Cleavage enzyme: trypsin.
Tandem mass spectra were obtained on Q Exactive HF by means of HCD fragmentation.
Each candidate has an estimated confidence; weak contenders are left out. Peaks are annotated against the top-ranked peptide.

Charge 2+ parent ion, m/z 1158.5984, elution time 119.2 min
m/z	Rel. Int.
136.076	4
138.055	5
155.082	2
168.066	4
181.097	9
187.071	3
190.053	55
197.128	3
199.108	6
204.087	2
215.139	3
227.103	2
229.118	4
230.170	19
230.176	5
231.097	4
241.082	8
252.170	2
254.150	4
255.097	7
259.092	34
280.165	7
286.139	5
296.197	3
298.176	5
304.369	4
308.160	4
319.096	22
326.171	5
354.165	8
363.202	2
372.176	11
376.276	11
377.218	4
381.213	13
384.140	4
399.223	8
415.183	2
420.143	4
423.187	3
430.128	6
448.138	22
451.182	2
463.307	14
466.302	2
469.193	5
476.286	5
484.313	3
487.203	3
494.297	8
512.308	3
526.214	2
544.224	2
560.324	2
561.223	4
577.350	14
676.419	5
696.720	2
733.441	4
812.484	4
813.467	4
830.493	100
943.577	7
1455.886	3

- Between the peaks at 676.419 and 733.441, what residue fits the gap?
  Peak-to-peak difference 57.022; matches glycine (G), residue mass 57.021.

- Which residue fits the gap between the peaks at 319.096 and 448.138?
  The spacing comes out at 129.042. That corresponds to glutamate (E), residue mass 129.043.

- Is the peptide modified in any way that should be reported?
  Yes, this peptide has acetylation on the N-terminus, oxidation on M1 and a TMT 6/10/11-plex tag on K19.

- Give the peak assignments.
  376.276 is y1; 463.307 is y2; 577.350 is y3; 676.419 is y4; 733.441 is y5; 830.493 is y6; 943.577 is y7; 190.053 is b1; 319.096 is b2; 448.138 is b3; 561.223 is b4; 560.324 is y3-NH3; 812.484 is y6-H2O; 813.467 is y6-NH3; 255.097 is b2-CH4SO; 384.140 is b3-CH4SO; 430.128 is b3-H2O; 420.143 is a3; 155.082 is internal PG; 181.097 is internal PT-H2O; 187.071 is internal GE; 197.128 is internal TL-H2O; 199.108 is internal PT; 215.139 is internal TL; 227.103 is internal EP; 229.118 is internal LD; 231.097 is internal EE-CO; 241.082 is internal EE-H2O; 254.150 is internal PGV; 259.092 is internal EE; 280.165 is internal PTV-H2O; 286.139 is internal LDG; 298.176 is internal PTV; 354.165 is internal EEL-H2O; 372.176 is internal EEL; 399.223 is internal PTVT; 415.183 is internal ELDG; 487.203 is internal EELD; 512.308 is internal PTVTL; 230.170 is cleaved tag

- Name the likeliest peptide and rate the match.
  1. [Acetyl]-M[Oxidation]EELDGEPTVTLIPGVNSK[TMT6plex] 99%

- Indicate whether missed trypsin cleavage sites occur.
  Zero.